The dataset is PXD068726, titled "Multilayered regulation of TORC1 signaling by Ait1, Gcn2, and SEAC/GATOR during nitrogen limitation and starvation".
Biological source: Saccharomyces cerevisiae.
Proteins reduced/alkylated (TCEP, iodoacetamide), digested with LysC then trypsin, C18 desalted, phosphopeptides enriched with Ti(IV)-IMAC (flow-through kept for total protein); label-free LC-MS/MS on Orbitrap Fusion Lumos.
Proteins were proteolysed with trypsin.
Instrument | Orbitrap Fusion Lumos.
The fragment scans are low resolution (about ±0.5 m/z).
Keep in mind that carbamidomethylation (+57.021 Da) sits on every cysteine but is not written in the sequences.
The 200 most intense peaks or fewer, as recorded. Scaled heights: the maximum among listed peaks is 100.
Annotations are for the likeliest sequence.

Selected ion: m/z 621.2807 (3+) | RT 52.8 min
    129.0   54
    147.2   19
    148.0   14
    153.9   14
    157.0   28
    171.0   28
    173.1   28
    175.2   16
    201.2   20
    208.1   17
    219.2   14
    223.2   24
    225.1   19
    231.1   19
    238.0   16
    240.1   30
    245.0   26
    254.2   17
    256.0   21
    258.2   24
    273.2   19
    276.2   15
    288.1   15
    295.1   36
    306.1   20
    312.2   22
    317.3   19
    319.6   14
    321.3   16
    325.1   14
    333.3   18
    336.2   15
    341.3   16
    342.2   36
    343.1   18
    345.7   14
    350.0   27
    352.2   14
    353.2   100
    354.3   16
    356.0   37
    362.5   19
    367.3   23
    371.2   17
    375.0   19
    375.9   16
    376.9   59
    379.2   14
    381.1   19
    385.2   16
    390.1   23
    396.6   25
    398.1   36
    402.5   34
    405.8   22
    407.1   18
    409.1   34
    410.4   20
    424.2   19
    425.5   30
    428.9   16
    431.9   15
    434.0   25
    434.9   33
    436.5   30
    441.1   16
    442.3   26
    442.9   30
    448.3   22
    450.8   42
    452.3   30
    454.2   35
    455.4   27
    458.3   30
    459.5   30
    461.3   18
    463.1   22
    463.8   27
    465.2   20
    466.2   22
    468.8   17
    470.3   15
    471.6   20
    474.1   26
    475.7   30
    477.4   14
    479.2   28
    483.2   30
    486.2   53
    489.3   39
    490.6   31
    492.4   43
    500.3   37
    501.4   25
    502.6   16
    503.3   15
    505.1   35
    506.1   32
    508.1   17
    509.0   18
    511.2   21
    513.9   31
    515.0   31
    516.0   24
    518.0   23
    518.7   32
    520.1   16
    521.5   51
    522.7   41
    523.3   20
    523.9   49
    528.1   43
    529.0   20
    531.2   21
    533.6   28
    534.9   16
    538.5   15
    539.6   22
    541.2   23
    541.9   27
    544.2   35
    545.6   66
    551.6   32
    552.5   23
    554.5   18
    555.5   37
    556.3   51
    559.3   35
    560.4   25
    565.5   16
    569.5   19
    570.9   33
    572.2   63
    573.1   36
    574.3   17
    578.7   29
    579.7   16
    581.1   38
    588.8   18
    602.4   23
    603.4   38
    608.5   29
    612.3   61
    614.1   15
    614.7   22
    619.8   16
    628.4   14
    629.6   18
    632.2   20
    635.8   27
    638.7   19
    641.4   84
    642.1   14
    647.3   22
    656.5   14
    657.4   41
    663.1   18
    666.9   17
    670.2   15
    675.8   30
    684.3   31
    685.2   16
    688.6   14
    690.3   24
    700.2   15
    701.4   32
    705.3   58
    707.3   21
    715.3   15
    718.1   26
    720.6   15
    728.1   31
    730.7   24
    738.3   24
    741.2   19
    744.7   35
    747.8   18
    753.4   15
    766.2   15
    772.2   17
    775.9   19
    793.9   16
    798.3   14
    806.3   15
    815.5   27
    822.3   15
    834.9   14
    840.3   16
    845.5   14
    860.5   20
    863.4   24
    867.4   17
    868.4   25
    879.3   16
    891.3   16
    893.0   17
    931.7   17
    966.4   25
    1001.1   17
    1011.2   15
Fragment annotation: 175.2 y1, 461.3 y4, 705.3 y6, 879.3 y8, 966.4 y9, 753.4 y14^2, 458.3 b4, 492.4 b9^2, 129.0 a1, 701.4 b13^2 or b7-98
ID: RLSTSSS(+79.97)PSSSPM(+15.99)SAQR
Match confidence: 0.50
Other contenders: RLSTSS(+79.97)SPSSSPM(+15.99)SAQR 0.25; RLSTSSSPSSS(+79.97)PM(+15.99)SAQR 0.10; RLSTS(+79.97)SSPSSSPM(+15.99)SAQR 0.05
From protein: Protein phosphatase type 2A regulatory subunit RTS3 (RTS3, P53289) | Neutral mass: 1860.820 Da